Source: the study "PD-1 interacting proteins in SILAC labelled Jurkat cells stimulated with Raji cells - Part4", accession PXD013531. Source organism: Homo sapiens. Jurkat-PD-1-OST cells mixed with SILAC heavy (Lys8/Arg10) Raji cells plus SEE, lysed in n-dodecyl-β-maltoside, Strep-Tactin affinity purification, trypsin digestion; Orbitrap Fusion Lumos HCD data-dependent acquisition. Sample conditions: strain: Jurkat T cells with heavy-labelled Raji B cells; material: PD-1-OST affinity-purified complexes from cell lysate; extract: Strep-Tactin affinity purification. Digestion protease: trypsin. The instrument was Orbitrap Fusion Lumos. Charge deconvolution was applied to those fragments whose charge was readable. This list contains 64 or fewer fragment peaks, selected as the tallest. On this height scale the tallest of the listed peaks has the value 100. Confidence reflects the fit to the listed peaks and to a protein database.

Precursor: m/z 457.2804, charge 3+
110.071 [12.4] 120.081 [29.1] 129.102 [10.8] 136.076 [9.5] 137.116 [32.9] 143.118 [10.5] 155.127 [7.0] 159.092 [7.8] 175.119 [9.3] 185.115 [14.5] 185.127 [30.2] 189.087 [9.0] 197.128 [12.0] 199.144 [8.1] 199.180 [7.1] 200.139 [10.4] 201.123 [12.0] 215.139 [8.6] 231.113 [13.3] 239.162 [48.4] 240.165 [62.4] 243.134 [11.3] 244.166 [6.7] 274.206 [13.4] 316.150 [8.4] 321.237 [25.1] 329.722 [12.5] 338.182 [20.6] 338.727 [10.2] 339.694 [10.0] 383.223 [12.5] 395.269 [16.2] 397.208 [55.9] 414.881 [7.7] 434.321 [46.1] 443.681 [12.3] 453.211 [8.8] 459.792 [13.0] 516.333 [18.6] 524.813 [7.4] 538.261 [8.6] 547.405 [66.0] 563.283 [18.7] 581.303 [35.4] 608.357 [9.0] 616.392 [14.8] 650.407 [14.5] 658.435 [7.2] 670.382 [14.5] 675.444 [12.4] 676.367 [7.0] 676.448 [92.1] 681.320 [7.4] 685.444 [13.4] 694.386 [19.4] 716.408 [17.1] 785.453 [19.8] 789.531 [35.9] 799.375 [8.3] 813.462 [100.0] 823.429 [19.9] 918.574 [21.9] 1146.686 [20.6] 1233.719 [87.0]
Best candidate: K[Label:13C(6)15N(2)]SDLEIELLK[Label:13C(6)15N(2)]R[Label:13C(6)15N(4)] (prob. 0.99)
Modified residues: a heavy SILAC label on K1, a heavy SILAC label on K10 and a heavy SILAC label on R11
Calculated mass: 1368.8187 Da
Source protein: Protein FAM107B (FAM107B, Q9H098)
Protein's organism: Homo sapiens
Precursor neutral mass: 1368.819 Da
Residues whose order the peaks leave open: none
Ion assignments:
110.071 [12.4] [?] 120.081 [29.1] [?] 129.102 [10.8] [?] 136.076 [9.5] [?] 137.116 [32.9] [?] 143.118 [10.5] [?] 155.127 [7.0] [?] 159.092 [7.8] [?] 175.119 [9.3] [?] 185.115 [14.5] [?] 185.127 [30.2] [y1] 189.087 [9.0] [?] 197.128 [12.0] [?] 199.144 [8.1] [?] 199.180 [7.1] [?] 200.139 [10.4] [?] 201.123 [12.0] [?] 215.139 [8.6] [internal LE-CO] 231.113 [13.3] [?] 239.162 [48.4] [?] 240.165 [62.4] [?] 243.134 [11.3] [internal LE] 244.166 [6.7] [?] 274.206 [13.4] [y4^2+] 316.150 [8.4] [internal SDL] 321.237 [25.1] [y2] 329.722 [12.5] [y5-H2O^2+] 338.182 [20.6] [?] 338.727 [10.2] [y5^2+] 339.694 [10.0] [?] 383.223 [12.5] [?] 395.269 [16.2] [y6^2+] 397.208 [55.9] [?] 414.881 [7.7] [?] 434.321 [46.1] [y3] 443.681 [12.3] [?] 453.211 [8.8] [?] 459.792 [13.0] [y7^2+] 516.333 [18.6] [y8^2+] 524.813 [7.4] [?] 538.261 [8.6] [?] 547.405 [66.0] [y4] 563.283 [18.7] [?] 581.303 [35.4] [b5] 608.357 [9.0] [y10-H2O^2+] 616.392 [14.8] [?] 650.407 [14.5] [?] 658.435 [7.2] [y5-H2O] 670.382 [14.5] [?] 675.444 [12.4] [?] 676.367 [7.0] [?] 676.448 [92.1] [y5] 681.320 [7.4] [?] 685.444 [13.4] [?] 694.386 [19.4] [b6] 716.408 [17.1] [?] 785.453 [19.8] [?] 789.531 [35.9] [y6] 799.375 [8.3] [?] 813.462 [100.0] [?] 823.429 [19.9] [b7] 918.574 [21.9] [y7] 1146.686 [20.6] [y9] 1233.719 [87.0] [y10]